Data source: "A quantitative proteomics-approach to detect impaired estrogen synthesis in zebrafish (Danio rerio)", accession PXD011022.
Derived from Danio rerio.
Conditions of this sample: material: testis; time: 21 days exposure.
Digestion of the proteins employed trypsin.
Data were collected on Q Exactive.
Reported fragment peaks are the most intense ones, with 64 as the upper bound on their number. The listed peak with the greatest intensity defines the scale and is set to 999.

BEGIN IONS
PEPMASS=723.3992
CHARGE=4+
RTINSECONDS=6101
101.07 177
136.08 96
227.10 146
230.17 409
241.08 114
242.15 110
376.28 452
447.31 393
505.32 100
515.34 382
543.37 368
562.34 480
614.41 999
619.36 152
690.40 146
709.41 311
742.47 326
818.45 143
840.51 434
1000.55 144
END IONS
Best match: [TMT6plex]-SILAQEEQIYQLQSVLQANEK[TMT6plex] (confidence 90%)
Elemental formula: C122[13C]8H214N30[15N]2O41; Calculated mass: 2889.5853 Da; Precursor error: -6.1 ppm; Share of listed intensity explained: 62%; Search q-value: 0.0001
Interpreted peaks: 376.28 = y1, 505.32 = y2, 619.36 = y3, 690.40 = y4, 818.45 = y5, 543.37 = b3, 614.41 = b4, 742.47 = b5, 1000.55 = b7, 242.15 = internal QI, 101.07 = Imm-Q, 136.08 = Imm-Y, 230.17 = whole tag
Probable co-eluting peptide: [TMT6plex]-ALTVPELTQQM[Oxidation]FDAK[TMT6plex], 3+, precursor 722.73. Ions: 447.31 = y2, 515.34 = b3, 562.34 = y3, 709.41 = y4, 840.51 = b6